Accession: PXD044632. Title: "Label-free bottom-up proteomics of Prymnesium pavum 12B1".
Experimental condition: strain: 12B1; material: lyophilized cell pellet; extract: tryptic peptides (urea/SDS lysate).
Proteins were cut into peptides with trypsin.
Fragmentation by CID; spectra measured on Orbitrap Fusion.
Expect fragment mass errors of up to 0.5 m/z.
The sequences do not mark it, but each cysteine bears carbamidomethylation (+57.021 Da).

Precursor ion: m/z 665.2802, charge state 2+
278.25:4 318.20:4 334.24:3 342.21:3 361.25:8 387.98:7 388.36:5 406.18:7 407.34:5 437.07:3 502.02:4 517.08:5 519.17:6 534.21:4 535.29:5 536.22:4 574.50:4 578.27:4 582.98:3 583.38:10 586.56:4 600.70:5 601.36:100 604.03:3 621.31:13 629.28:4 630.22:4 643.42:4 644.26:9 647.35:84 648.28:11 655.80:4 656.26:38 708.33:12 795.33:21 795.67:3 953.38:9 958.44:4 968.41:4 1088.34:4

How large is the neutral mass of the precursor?
Computed: 1328.546 Da. Method: (m/z − 1.00728) × 2.

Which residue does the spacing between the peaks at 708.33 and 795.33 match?
Observed difference: 87.00. Matching residue: serine (S). Residue mass: 87.03.

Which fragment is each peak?
278.25 (y2+ +MK), 534.21 (y4+ +QQ), 621.31 (y5+ +S), 708.33 (y6+ +S), 795.33 (y7+ +S), 953.38 (y9+ +GT), 578.27 (y11++ +SD), 656.26 (parent-H2O++)

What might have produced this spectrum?
SSSDGTSSSQQMK
How sure: confident
Lower-ranked matches: n/a

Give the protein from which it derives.
Formin-like protein (AB1Y20_001360, A0AB34KBH9), residues 883 to 895.